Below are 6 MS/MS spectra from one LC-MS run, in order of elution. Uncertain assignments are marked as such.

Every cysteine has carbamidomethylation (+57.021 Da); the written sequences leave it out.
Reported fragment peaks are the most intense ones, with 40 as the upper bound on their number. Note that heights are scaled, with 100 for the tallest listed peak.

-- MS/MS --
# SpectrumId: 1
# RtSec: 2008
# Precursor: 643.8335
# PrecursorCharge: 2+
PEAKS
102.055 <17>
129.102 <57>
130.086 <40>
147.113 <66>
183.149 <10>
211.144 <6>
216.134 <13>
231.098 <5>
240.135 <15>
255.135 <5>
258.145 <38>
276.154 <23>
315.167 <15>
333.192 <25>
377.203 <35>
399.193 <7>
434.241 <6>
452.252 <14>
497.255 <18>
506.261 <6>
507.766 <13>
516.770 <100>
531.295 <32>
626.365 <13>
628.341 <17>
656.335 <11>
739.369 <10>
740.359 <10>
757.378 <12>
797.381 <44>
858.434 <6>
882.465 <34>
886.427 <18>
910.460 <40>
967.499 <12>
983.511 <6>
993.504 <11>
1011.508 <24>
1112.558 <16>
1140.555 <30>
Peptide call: [+26.0157]-LDEREAGITEK
Estimated confidence: probable
Peak annotations: 102.055 (imm E), 129.102 (y1-H2O), 130.086 (y1-NH3), 147.113 (y1), 231.098 (internal TE), 255.135 (b2), 258.145 (y2-H2O), 276.154 (y2), 377.203 (y3), 399.193 (b7^2+), 452.252 (y8^2+), 497.255 (b9-H2O^2+), 506.261 (b9^2+), 507.766 (y9-H2O^2+), 516.770 (y9^2+), 740.359 (b6), 797.381 (b7), 882.465 (a8), 910.460 (b8), 983.511 (a9), 993.504 (b9-H2O), 1011.508 (b9), 1112.558 (a10), 1140.555 (b10)

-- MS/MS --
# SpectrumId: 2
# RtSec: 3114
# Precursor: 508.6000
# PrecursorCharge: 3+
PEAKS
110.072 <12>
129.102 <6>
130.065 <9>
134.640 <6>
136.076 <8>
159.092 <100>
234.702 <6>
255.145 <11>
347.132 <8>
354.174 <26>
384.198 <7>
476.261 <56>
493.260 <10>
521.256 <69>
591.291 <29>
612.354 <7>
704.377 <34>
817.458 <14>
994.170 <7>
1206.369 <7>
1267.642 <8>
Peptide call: [+42.0106]-RGQHWLLDGFPR
Estimated confidence: probable
Peak annotations: 110.072 (imm H), 159.092 (imm W), 255.145 (y2-NH3), 354.174 (b5^2+), 384.198 (b3), 476.261 (y4), 493.260 (y8-H2O^2+), 521.256 (b4), 591.291 (y5), 704.377 (y6), 817.458 (y7)

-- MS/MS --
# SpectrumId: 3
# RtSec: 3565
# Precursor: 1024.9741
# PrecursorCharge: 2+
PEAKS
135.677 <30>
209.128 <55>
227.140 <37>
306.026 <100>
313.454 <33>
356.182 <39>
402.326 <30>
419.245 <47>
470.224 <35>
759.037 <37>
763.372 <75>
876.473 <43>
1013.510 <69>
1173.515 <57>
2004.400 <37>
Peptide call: [+42.0106]-LAENFCVCHLATGDMLR
Estimated confidence: uncertain
Peak annotations: 209.128 (b2-H2O), 227.140 (b2), 356.182 (b3), 419.245 (y3), 470.224 (b4), 763.372 (y7), 876.473 (y8), 1013.510 (y9)

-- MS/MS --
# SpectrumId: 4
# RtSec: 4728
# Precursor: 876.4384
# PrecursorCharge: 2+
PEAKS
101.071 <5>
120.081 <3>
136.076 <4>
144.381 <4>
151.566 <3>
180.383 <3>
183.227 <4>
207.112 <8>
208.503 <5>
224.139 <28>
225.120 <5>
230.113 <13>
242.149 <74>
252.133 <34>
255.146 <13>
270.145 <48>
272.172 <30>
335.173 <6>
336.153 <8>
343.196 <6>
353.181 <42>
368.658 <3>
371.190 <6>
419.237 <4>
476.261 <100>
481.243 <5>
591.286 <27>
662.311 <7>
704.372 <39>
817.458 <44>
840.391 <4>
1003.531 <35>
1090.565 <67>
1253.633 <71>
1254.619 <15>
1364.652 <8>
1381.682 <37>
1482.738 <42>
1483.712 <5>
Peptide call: [+42.0106]-NLTQYSWLLDGFPR
Estimated confidence: favoured
Peak annotations: 101.071 (imm Q), 120.081 (imm F), 136.076 (imm Y), 230.113 (internal TQ), 242.149 (a2), 252.133 (b2-H2O), 255.146 (y2-NH3), 270.145 (b2), 272.172 (y2), 343.196 (a3), 353.181 (b3-H2O), 371.190 (b3), 419.237 (y3), 476.261 (y4), 481.243 (b4-H2O), 591.286 (y5), 662.311 (b5), 704.372 (y6), 817.458 (y7), 1003.531 (y8), 1090.565 (y9), 1253.633 (y10), 1364.652 (y11-NH3), 1381.682 (y11), 1482.738 (y12)

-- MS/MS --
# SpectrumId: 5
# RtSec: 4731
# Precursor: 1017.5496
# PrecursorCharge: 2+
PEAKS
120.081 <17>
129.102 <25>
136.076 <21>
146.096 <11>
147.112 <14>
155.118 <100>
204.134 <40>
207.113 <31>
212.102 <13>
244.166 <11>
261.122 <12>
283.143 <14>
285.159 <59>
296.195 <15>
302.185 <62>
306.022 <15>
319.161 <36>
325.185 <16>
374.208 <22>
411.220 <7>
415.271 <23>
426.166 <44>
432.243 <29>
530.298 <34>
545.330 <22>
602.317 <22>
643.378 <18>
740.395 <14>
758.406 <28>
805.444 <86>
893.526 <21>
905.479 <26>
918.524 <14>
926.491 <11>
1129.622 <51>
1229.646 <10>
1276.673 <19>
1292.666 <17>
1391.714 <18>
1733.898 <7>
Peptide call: [+26.0157]-FKLDLDFPNLPYLLDGK
Estimated confidence: probable
Peak annotations: 120.081 (imm F), 129.102 (y1-H2O), 136.076 (imm Y), 146.096 (a1), 147.112 (y1), 204.134 (y2), 212.102 (internal PN), 261.122 (internal PY), 285.159 (b2-NH3), 302.185 (b2), 319.161 (y3), 325.185 (internal PNL), 374.208 (internal LPY), 415.271 (b3), 432.243 (y4), 530.298 (b4), 545.330 (y5), 602.317 (internal PYLLD), 643.378 (b5), 740.395 (b6-H2O), 758.406 (b6), 805.444 (y7), 905.479 (b7), 918.524 (y8), 1129.622 (y10), 1229.646 (b10), 1391.714 (y12)

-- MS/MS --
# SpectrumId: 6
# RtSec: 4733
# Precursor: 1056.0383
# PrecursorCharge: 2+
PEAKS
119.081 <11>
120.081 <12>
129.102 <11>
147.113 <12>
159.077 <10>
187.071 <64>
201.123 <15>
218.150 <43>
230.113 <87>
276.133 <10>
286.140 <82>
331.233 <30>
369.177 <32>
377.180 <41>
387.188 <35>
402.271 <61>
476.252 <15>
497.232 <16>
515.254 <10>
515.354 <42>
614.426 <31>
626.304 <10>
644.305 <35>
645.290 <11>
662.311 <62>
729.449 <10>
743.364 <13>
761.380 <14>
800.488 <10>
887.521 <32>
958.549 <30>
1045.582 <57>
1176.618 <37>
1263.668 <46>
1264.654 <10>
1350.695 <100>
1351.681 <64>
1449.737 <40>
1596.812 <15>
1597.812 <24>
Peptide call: N[+0.9840]AVTQFVSSMSASADVLALAK
Estimated confidence: secure
Peak annotations: 120.081 (imm F), 129.102 (y1-H2O), 147.113 (y1), 159.077 (a2), 187.071 (b2), 201.123 (y2-NH3), 218.150 (y2), 230.113 (internal TQ), 276.133 (internal QF), 286.140 (b3), 331.233 (y3), 369.177 (b4-H2O), 377.180 (internal TQF), 387.188 (b4), 402.271 (y4), 476.252 (internal VTQF), 497.232 (b5-H2O), 515.254 (b5), 515.354 (y5), 614.426 (y6), 644.305 (b6-H2O), 645.290 (b6-NH3), 662.311 (b6), 729.449 (y7), 743.364 (b7-H2O), 761.380 (b7), 800.488 (y8), 887.521 (y9), 958.549 (y10), 1045.582 (y11), 1176.618 (y12), 1263.668 (y13), 1350.695 (y14), 1449.737 (y15), 1596.812 (y16), 1597.812 (y16 isotope)

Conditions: The sample comes from Homo sapiens. Experimental condition: run type: fraction series; material: kidney cortex biopsy, pooled; fraction: gel slice 19. Cleavage enzyme: trypsin. Instrument for these spectra: Q Exactive HF.